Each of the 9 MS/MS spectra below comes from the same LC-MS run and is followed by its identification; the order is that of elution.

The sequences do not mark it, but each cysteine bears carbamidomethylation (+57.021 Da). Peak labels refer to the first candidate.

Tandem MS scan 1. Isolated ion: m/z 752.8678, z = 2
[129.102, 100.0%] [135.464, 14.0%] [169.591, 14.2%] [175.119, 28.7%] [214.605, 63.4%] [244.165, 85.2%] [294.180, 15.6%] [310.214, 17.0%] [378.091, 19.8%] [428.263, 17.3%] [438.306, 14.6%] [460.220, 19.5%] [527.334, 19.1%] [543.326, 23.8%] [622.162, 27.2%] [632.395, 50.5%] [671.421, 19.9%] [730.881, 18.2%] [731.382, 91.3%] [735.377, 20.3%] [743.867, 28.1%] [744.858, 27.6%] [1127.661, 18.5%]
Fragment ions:
mz,ion
244.165,y2 +PK
543.326,y5 +GNK
671.421,y6 +K
378.091,b3 +CGC
622.162,b5 +ED
129.102,y1-H2O
743.867,precursor-H2O²⁺
428.263,int KGNK
First choice: CGCEDIVKGNKPK 0.90
Cleavages seen: 5 of 12
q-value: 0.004
Residues whose order the peaks leave open: C1-C3, E4-D5, I6-V7, G9-K11, P12-K13

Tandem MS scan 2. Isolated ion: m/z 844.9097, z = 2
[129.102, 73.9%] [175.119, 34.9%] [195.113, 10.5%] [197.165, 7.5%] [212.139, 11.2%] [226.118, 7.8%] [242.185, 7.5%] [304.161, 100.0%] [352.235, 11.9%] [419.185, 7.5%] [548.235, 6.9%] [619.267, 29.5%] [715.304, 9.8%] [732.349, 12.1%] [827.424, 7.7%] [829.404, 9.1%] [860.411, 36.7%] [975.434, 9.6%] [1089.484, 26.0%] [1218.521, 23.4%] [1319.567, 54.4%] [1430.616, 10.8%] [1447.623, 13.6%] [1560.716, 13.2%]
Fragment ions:
mz,ion
175.119,y1 +R
304.161,y2 +E
419.185,y3 +D
548.235,y4 +E
619.267,y5 +A
732.349,y6 +I
860.411,y7 +Q
975.434,y8 +D
1089.484,y9 +N
1218.521,y10 +E
1319.567,y11 +T
1447.623,y12 +Q
1560.716,y13 +L
242.185,b2 +KL
829.404,b7
1430.616,y12-NH3
715.304,y12-H2O²⁺
352.235,b3-H2O
First choice: KLQTENDQIAEDER 0.99
Cleavages seen: 13 of 13
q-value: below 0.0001
Residues whose order the peaks leave open: none

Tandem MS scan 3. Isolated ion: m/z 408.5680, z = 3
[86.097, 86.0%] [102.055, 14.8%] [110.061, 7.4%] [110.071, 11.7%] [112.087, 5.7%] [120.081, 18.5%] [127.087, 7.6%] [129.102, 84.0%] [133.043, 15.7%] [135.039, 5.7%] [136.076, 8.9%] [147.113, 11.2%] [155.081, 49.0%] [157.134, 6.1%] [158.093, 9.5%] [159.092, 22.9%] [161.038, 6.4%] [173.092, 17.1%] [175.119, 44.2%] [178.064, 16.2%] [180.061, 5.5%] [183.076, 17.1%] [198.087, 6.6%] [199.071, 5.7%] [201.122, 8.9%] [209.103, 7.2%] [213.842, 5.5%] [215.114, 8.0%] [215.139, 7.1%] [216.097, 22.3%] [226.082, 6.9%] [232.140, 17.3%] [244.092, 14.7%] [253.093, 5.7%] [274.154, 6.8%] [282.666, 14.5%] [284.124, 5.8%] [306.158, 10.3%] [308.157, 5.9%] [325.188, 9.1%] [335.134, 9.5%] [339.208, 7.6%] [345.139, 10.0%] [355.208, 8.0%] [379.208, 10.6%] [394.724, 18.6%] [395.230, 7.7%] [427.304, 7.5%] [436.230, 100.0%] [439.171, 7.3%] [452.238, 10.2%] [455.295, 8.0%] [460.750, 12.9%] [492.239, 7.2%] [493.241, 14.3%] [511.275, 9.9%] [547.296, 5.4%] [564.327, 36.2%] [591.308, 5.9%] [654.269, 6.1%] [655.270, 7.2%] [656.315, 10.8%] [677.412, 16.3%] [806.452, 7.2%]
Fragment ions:
mz,ion
147.113,y1 +K
355.208,y3 +HA
656.315,y5 +WD
455.295,b4
129.102,y1-H2O
201.122,y2-NH3
325.188,b3-NH3
427.304,a4
86.097,imm. L/I
110.071,imm. H
159.092,imm. W
First choice: KVNIIWDHAK 0.90
Cleavages seen: 4 of 9
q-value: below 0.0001
Residues whose order the peaks leave open: K1-I4, W6-D7, H8-A9
Likely interfering peptide: EATNELKGFGR, charge 3, m/z 407.88; its peaks: y1 175.119, y2 232.140, y3 379.208, y4 436.230, y5 564.327, y6 677.412, y7 806.452

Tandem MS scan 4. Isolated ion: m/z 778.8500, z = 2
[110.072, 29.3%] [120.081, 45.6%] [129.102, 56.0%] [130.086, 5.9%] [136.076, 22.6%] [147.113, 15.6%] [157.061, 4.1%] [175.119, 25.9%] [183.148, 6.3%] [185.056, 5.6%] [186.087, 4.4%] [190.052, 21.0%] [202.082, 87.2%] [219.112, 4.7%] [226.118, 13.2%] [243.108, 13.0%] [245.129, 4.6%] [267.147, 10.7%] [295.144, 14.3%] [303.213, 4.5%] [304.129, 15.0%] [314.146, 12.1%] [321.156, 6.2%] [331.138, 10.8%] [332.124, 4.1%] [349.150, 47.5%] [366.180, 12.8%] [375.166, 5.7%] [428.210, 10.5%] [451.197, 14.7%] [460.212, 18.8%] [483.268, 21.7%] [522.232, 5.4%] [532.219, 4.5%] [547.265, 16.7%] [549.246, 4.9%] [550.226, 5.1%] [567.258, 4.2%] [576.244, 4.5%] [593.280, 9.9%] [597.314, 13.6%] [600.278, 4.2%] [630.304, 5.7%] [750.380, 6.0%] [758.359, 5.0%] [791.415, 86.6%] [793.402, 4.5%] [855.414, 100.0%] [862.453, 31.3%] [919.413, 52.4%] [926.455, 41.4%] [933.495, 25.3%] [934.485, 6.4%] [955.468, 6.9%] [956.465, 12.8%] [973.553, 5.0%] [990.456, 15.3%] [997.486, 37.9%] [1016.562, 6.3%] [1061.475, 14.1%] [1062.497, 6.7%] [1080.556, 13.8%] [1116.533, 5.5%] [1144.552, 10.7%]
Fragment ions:
mz,ion
175.119,y1 +R
547.265,y4 +PQM(+15.99)
919.413,y7 +PQM(+15.99)
460.212,y7²⁺
990.456,y8 +A
202.082,b2 +SN
349.150,b3 +F
567.258,b5 +FA
483.268,y4-CH4SO
630.304,y5-CH4SO
758.359,y6-CH4SO
855.414,y7-CH4SO
428.210,y7-CH4SO²⁺
926.455,y8-CH4SO
997.486,y9-CH4SO
1144.552,y10-CH4SO
185.056,b2-NH3
331.138,b3-H2O
332.124,b3-NH3
549.246,b5-H2O
550.226,b5-NH3
321.156,a3
366.180,int FFA
120.081,imm. F
First choice: SNFFAAPQM(+15.99)PQM(+15.99)R 0.99
Cleavages seen: 6 of 12
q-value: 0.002
Residues whose order the peaks leave open: S1-N2, F4-A5, P7-M9, P10-M12

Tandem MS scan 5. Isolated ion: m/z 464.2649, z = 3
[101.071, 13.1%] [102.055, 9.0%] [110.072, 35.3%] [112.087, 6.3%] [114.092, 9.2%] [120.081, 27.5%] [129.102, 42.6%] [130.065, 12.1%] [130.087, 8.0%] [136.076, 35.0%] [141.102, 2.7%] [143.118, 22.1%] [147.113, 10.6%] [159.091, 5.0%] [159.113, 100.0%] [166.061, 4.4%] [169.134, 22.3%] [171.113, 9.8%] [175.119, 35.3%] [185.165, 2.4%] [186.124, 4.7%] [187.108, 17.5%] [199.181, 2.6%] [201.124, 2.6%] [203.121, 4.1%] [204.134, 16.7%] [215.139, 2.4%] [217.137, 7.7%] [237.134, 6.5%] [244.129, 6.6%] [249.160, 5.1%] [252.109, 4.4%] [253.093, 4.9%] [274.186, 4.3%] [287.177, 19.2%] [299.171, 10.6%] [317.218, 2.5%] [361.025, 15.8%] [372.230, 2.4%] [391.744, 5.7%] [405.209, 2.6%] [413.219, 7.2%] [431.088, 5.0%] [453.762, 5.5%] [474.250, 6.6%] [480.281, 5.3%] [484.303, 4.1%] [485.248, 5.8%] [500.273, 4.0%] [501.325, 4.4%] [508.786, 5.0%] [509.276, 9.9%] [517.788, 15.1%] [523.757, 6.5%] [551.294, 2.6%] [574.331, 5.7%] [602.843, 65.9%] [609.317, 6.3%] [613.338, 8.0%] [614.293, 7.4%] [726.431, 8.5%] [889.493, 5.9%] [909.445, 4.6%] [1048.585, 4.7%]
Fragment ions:
mz,ion
175.119,y1 +R
501.325,y4 +AVR
372.230,y6²⁺ +LE
453.762,y7²⁺ +Y
517.788,y8²⁺ +Q
574.331,y9²⁺ +I
602.843,y10²⁺ +G
187.108,b2 +SV
244.129,b3 +G
484.303,y4-NH3
613.338,y5-NH3
726.431,y6-NH3
889.493,y7-NH3
508.786,y8-H2O²⁺
509.276,y8-NH3²⁺
159.113,a2
143.118,int GI-CO
171.113,int GI
299.171,int GIQ
101.071,imm. Q
102.055,imm. E
112.087,imm. R-NH3
136.076,imm. Y
First choice: SVGIQYLEAVRR 0.99
Cleavages seen: 7 of 11
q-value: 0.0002
Residues whose order the peaks leave open: S1-V2, L7-E8, A9-R11

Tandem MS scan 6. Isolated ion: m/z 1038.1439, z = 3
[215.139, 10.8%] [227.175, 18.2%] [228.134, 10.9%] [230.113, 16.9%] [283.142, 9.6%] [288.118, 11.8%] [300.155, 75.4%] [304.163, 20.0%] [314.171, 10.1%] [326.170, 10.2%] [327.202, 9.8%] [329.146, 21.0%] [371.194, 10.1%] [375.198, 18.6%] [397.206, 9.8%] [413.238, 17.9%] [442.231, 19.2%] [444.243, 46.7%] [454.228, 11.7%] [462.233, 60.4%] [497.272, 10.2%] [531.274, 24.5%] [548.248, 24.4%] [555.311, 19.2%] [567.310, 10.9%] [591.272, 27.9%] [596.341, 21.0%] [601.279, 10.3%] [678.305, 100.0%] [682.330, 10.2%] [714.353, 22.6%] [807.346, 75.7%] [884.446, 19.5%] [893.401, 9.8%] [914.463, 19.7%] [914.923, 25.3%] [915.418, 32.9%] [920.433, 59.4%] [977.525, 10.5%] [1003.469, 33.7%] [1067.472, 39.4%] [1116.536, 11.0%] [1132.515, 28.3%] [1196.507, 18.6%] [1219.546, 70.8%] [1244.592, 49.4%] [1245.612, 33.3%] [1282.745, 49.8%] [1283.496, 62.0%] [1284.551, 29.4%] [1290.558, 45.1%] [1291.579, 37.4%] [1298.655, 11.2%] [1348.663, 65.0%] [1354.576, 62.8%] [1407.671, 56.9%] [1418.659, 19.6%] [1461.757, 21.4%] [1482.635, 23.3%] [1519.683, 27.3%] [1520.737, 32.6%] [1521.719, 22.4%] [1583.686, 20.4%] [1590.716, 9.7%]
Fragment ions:
mz,ion
304.163,y2 +ER
375.198,y3 +A
462.233,y4 +S
591.272,y5 +E
678.305,y6 +S
807.346,y7 +E
920.433,y8 +L
1067.472,y9 +M(+15.99)
1196.507,y10 +E
1354.576,y12 +AS
1482.635,y13 +Q
1583.686,y14 +T
300.155,b3 +VAE
413.238,b4 +L
1003.469,y9-CH4SO
1132.515,y10-CH4SO
1219.546,y11-CH4SO
1519.683,y14-CH4SO
1590.716,y15-CH4SO
567.310,b6-H2O
288.118,int TAD
314.171,int AEL
371.194,int ADLA
First choice: VAELTADLAEENTTATQASEM(+15.99)LESESAER 0.99
Cleavages seen: 14 of 28
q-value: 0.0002
Residues whose order the peaks leave open: V1-E3, T5-A15, A18-S19, E28-R29

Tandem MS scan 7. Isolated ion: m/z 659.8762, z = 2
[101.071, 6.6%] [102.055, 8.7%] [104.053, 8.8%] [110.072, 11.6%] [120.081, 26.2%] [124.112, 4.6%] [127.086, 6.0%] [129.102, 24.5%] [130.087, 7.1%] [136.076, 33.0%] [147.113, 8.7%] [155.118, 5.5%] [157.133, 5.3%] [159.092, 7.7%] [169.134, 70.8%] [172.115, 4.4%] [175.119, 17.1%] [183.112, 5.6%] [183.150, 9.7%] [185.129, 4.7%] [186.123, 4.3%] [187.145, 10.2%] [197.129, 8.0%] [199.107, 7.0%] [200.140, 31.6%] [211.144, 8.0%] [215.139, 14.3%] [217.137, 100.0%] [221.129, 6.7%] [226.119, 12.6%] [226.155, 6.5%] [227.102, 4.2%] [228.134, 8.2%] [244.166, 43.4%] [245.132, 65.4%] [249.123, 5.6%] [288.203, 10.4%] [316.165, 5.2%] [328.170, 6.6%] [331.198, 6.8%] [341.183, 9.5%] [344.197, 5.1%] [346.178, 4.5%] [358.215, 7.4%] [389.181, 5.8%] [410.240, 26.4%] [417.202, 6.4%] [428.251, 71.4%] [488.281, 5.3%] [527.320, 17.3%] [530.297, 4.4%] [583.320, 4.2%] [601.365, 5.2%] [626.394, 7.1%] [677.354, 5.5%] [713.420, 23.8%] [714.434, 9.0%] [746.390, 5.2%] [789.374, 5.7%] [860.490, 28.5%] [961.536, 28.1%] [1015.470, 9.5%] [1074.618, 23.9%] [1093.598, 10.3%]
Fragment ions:
mz,ion
147.113,y1 +K
244.166,y2 +P
331.198,y3 +S
428.251,y4 +P
527.320,y5 +V
626.394,y6 +V
713.420,y7 +S
860.490,y8 +F
961.536,y9 +T
1074.618,y10 +L
245.132,b2 +IM
358.215,b3 +L
129.102,y1-H2O
130.087,y1-NH3
226.155,y2-H2O
410.240,y4-H2O
217.137,a2
169.134,int VP-CO
187.145,int LT-CO
197.129,int VP
215.139,int LT
221.129,int TF-CO
249.123,int TF
328.170,int MLT-H2O
346.178,int MLT
104.053,imm. M
120.081,imm. F
First choice: IMLTFSVVPSPK 0.99
Cleavages seen: 10 of 11
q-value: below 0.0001
Residues whose order the peaks leave open: I1-M2

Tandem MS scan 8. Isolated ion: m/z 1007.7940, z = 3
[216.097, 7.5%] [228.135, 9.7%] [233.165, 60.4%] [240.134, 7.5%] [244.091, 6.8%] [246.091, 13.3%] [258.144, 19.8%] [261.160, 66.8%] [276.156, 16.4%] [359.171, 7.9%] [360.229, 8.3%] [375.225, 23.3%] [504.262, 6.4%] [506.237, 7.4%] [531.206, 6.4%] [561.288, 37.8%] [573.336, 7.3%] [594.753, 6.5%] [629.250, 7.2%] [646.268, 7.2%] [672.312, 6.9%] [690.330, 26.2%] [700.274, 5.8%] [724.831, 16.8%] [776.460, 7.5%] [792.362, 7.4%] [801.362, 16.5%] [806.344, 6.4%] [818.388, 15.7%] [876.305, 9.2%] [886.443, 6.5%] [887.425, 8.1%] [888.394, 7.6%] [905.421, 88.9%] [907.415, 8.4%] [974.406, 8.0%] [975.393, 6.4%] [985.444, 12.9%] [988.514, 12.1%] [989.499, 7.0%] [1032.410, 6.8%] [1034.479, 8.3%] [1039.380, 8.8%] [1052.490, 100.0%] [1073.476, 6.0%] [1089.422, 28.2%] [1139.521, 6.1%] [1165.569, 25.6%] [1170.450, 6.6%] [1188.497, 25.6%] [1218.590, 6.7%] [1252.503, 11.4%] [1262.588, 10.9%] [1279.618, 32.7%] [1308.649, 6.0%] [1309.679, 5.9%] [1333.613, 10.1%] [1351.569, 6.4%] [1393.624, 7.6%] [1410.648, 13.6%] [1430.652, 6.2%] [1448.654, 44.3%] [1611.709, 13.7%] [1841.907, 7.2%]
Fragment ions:
mz,ion
276.156,y2 +EK
375.225,y3 +V
504.262,y4 +E
561.288,y5 +G
690.330,y6 +E
818.388,y7 +Q
905.421,y8 +S
1052.490,y9 +F
1165.569,y10 +L
1279.618,y11 +N
1410.648,y12 +M
261.160,b2 +LF
360.229,b3 +V
573.336,b6 +GGV
988.514,b10
1218.590,b12 +TE
1333.613,b13 +D
1448.654,b14 +D
724.831,b14²⁺
1611.709,b15 +Y
985.444,b18²⁺ +MNL
258.144,y2-H2O
672.312,y6-H2O
801.362,y7-NH3
888.394,y8-NH3
1034.479,y9-H2O
1262.588,y11-NH3
1393.624,y12-NH3
1430.652,b14-H2O
233.165,a2
216.097,int SQ
228.135,int NL
246.091,int MN
First choice: LFVGGVKDGDTEDDYMNLFSQEGEVEK 0.99
Cleavages seen: 18 of 26
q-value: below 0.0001
Residues whose order the peaks leave open: L1-F2, G4-V6, K7-D10, T11-E12, E26-K27

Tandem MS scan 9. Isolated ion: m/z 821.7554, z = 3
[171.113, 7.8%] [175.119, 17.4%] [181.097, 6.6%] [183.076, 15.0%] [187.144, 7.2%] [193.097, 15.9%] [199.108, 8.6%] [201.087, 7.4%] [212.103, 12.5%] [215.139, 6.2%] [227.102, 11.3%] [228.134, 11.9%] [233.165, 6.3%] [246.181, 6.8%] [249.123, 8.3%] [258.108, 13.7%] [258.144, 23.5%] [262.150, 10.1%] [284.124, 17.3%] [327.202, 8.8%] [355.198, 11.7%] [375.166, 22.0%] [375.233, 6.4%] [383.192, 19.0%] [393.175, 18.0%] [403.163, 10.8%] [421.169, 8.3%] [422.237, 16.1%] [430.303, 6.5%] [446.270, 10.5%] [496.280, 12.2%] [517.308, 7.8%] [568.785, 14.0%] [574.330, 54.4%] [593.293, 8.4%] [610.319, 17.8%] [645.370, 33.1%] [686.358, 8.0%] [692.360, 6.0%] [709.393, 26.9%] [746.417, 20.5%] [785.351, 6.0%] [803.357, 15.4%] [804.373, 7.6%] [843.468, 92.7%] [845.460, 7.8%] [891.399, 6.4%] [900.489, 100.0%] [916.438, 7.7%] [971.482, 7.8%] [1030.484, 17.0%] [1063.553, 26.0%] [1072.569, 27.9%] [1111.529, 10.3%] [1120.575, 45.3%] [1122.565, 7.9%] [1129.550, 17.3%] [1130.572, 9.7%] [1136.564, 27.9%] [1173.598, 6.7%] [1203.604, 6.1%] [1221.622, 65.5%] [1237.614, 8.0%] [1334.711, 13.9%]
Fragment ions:
mz,ion
175.119,y1 +R
262.150,y2 +S
375.233,y3 +I
446.270,y4 +A
517.308,y5 +A
574.330,y6 +G
645.370,y7 +A
746.417,y8 +T
843.468,y9 +P
422.237,y9²⁺
900.489,y10 +G
1063.553,y11 +Y
1120.575,y12 +G
1221.622,y13 +T
1334.711,y14 +I
201.087,b2 +EA
258.108,b3 +G
421.169,b4 +Y
803.357,b8
916.438,b9 +L
1030.484,b10 +N
1129.550,b11 +V
1203.604,y13-H2O
183.076,b2-H2O
403.163,b4-H2O
785.351,b8-H2O
393.175,a4
171.113,int PT-CO
181.097,int PT-H2O
187.144,int IT-CO
199.108,int PT
215.139,int IT
227.102,int PE
228.134,int LN
284.124,int PEG
327.202,int VLN
375.166,int GYGP
383.192,int PEGV
496.280,int PEGVL
610.319,int PEGVLN
First choice: EAGYPEGVLNVITGYGPTAGAAISR 0.99
Cleavages seen: 20 of 24
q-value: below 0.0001
Residues whose order the peaks leave open: E1-A2, P5-V8

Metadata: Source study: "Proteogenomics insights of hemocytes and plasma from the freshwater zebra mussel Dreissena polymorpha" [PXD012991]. Material from Dreissena polymorpha was analysed. Protein digestion was performed with trypsin. Note that the instrument was Q Exactive.